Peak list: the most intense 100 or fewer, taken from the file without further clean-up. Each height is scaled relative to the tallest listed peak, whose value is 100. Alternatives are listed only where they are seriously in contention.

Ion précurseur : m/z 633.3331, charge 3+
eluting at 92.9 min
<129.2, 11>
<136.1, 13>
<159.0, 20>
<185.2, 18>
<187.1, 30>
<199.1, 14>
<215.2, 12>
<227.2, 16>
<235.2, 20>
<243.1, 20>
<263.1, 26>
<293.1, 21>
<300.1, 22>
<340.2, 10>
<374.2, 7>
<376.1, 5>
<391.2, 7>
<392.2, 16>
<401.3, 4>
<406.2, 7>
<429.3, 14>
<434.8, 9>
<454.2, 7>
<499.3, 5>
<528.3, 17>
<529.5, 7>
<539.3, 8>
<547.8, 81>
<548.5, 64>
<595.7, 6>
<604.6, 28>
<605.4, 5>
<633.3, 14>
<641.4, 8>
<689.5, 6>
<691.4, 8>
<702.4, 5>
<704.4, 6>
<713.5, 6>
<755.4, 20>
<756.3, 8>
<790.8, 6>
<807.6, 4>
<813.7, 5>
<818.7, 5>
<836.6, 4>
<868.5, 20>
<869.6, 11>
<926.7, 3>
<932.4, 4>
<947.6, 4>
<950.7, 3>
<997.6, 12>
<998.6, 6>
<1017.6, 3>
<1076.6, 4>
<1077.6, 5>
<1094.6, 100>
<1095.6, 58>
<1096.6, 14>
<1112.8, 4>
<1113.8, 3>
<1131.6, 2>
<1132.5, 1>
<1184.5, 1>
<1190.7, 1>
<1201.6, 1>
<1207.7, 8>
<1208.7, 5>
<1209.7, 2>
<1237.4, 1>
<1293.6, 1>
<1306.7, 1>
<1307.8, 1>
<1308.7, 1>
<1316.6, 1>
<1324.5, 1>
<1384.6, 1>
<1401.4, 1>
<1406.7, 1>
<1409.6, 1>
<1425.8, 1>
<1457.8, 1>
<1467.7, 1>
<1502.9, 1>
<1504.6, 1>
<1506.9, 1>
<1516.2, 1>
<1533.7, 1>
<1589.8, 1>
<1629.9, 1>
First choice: DALEYVIPELNIHCLR
Confidence in the match: 0.99
Also possible: none close
Chemical formula: C85H136N22O25S | Calculated monoisotopic mass: 1896.9768 Da | Share of listed intensity explained: 58% | Protein: Signal-induced proliferation-associated 1-like protein 3 (Sipa1l3, G3X9J0) | Measured neutral mass: 1896.977 Da
Peak assignments: 136.1 imm(Y) | 159.0 a(2) | 187.1 b(2) | 215.2 b(4)++ | 300.1 b(3) | 374.2 y(3)-NH3 | 391.2 y(3) | 401.3 a(4) | 429.3 b(4) | 434.8 y(7)++ | 499.3 y(8)++ | 528.3 y(4) | 529.5 y(4) 13C | 547.8 y(9)++ | 604.6 y(10)++ | 641.4 y(5) | 691.4 b(6) | 755.4 y(6) | 756.3 y(6) 13C | 868.5 y(7) | 869.6 y(7) 13C | 997.6 y(8) | 998.6 y(8) 13C | 1076.6 y(9)-H2O | 1077.6 y(9)-NH3 | 1094.6 y(9) | 1095.6 y(9) 13C | 1207.7 y(10) | 1208.7 y(10) 13C

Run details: The origin of the sample is Mus musculus. The protease used was trypsin. Fragmentation by HCD; spectra measured on Orbitrap Fusion. Fragment masses are of low resolution, good to about 0.5 m/z.